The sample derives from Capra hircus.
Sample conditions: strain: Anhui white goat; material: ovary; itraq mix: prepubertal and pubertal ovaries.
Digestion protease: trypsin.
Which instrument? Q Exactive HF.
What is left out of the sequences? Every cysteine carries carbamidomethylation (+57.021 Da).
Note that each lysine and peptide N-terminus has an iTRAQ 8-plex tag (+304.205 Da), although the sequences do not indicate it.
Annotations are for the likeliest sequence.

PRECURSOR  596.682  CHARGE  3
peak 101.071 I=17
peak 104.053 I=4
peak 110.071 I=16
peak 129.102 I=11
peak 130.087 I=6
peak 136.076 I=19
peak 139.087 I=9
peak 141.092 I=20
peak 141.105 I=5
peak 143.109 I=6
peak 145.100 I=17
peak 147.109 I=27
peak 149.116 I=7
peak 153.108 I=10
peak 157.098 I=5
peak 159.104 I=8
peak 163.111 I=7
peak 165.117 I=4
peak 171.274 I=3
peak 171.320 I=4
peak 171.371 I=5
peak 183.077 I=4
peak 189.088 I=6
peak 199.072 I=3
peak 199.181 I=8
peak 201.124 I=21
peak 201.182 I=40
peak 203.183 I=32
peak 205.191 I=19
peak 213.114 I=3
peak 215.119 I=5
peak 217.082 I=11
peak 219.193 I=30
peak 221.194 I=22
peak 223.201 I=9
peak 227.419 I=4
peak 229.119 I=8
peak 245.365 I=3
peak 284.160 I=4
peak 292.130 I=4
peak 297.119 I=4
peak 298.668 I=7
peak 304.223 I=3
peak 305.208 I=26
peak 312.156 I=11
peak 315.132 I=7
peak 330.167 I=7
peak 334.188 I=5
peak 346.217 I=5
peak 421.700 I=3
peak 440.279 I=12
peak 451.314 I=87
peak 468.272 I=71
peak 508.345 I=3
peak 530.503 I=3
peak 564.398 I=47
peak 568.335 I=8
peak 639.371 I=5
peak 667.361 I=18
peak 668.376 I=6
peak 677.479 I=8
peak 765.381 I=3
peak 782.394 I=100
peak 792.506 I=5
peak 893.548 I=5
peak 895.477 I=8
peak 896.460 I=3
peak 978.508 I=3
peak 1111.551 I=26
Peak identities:
451.31	y1
564.40	y2
677.48	y3
792.51	y4
893.55	y5
468.27	b1
667.36	b3
782.39	b4
895.48	b5
1111.55	b7
978.51	b6-H2O
440.28	a1
568.34	a2
639.37	a3
217.08	int. TD
101.07	immonium Q
136.08	immonium Y
305.21	tag ion
Best match: YQADITDLLK
Est. probability: 99%
Theoretical neutral mass: 1787.0290 Da
Intensity explained: 50%
Backbone bonds with an ion: 8 of 9
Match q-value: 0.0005
Taxon: Capra hircus
Residues whose order the peaks leave open: Q2-A3